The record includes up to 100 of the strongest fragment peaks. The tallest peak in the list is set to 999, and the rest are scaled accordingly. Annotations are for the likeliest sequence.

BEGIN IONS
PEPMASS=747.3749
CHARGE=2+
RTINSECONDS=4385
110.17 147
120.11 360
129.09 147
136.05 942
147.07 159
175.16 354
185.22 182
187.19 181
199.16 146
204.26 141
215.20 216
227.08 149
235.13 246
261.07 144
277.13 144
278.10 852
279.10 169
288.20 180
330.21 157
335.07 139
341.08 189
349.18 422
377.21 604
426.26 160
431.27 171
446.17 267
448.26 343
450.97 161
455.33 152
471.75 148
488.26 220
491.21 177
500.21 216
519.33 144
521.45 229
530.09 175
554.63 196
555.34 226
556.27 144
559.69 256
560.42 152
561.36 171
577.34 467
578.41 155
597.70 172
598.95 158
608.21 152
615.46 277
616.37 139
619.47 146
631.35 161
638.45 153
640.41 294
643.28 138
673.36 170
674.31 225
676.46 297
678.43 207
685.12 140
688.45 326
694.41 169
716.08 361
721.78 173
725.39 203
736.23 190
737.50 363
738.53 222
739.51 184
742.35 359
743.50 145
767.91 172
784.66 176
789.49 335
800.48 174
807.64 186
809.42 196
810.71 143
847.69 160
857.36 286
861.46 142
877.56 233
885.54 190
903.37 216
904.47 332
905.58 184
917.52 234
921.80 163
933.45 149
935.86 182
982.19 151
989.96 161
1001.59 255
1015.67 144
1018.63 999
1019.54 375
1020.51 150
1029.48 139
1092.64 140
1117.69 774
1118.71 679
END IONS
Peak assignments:
- 175.16: y1 +R
- 335.07: y2 +C(cam)
- 448.26: y3 +L
- 577.34: y4 +E
- 676.46: y5 +V
- 789.49: y6 +L
- 904.47: y7 +D
- 1018.63: y8 +N
- 1117.69: y9 +V
- 278.10: b3 +GGY
- 377.21: b4 +V
- 917.52: b9
- 431.27: y3-NH3
- 800.48: b8-H2O
- 136.05: imm Y
- 578.41: y4 13C
- 905.58: y7 13C
- 1019.54: y8 13C
- 1118.71: y9 13C
First choice: GGYVVNDLVELC(cam)R
Assignment confidence: 99%
Molecular formula: C64H104N18O21S
Calculated monoisotopic mass: 1492.7344 Da
Matched intensity: 35%
Backbone bonds with an ion: 10 of 12
Protein: Brix domain containing protein (TGME49_310380, A0A125YFV9)

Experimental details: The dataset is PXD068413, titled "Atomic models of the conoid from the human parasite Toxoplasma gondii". Taxon: Toxoplasma gondii. Digested with trypsin. Mass spectrometer used: Orbitrap Eclipse. The fragment scans are low resolution (about ±0.5 m/z).